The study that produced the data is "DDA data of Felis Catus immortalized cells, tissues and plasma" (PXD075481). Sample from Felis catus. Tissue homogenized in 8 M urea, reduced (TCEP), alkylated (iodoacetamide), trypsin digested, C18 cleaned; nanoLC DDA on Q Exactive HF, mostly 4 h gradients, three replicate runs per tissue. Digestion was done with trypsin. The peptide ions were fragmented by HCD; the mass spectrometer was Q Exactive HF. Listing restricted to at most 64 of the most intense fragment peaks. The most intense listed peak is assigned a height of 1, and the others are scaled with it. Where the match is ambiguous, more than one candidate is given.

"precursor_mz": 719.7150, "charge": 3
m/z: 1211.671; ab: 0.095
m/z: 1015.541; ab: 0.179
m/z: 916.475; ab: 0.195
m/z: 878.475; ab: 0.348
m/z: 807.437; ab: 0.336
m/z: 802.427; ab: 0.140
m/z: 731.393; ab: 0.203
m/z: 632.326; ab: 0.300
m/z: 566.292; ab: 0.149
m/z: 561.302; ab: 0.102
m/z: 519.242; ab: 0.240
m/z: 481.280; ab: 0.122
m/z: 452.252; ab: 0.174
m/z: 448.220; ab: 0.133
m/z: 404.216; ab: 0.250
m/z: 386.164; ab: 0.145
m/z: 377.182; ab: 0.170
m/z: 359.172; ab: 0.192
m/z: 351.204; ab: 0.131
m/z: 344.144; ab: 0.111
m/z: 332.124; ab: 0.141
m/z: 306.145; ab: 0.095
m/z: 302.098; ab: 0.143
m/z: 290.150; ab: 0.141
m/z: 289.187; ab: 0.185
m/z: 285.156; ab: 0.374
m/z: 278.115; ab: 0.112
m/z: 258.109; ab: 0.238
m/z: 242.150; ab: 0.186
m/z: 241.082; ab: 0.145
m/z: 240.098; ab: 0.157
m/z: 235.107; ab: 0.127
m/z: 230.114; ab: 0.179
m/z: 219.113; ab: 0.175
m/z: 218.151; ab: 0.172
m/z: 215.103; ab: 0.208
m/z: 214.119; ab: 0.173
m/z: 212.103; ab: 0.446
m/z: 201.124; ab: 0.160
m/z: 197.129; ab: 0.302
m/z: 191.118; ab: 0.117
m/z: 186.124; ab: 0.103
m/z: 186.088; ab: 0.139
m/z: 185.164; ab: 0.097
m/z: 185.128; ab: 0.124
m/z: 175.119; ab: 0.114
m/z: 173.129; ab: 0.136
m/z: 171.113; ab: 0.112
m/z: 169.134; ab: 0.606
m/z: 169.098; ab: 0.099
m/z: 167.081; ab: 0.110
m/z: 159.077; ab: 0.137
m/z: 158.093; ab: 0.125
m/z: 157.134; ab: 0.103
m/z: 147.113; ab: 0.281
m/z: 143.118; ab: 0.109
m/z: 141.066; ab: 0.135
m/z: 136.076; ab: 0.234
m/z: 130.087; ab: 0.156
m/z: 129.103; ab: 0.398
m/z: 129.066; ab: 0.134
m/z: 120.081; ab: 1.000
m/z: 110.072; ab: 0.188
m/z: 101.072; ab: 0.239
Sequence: ASAFALQEQPVVNAVIDDAAK
Posterior probability: 0.99
Next best: none
Matched intensity: 75%
Backbone bonds with an ion: 16 of 20
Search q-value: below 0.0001
Protein's organism: Felis catus
Neutral mass: 2156.123 Da
Fragment ions: 120.08: immonium F; 169.13: PV-CO internal; 212.10: b3-H2O; 129.10: y1-H2O; 285.16: VNA internal; 197.13: PV internal; 632.33: y6; 147.11: y1; 404.22: y4; 519.24: y5; 101.07: immonium Q; 258.11: QE internal; 731.39: y7; 916.48: y9; 359.17: b4-H2O; 242.15: LQ internal; 289.19: y3; 1015.54: y10; 230.11: b3; 219.11: AF internal; 214.12: VN internal; 218.15: y2; 377.18: b4; 201.12: y2-NH3; 240.10: QE-H2O internal; 130.09: y1-NH3; 302.10: DDA internal; 290.15: AFA internal; 802.43: y8; 186.09: NA internal; 159.08: b2; 141.07: b2-H2O; 448.22: b5; 158.09: NA-CO internal; 185.13: AL internal; 481.28: PVVNA internal; 191.12: AF-CO internal; 171.11: AV internal; 344.14: IDD internal; 143.12: AV-CO internal; 186.12: VN-CO internal; 157.13: AL-CO internal; 561.30: b6; 1211.67: y12; 306.15: SAF internal
Probably mixed in: VDFSLAGALNTGFK/2 at m/z 720.38, with 215.10: b2; 351.20: y3; 452.25: y4; 566.29: y5; 807.44: y8; 878.48: y9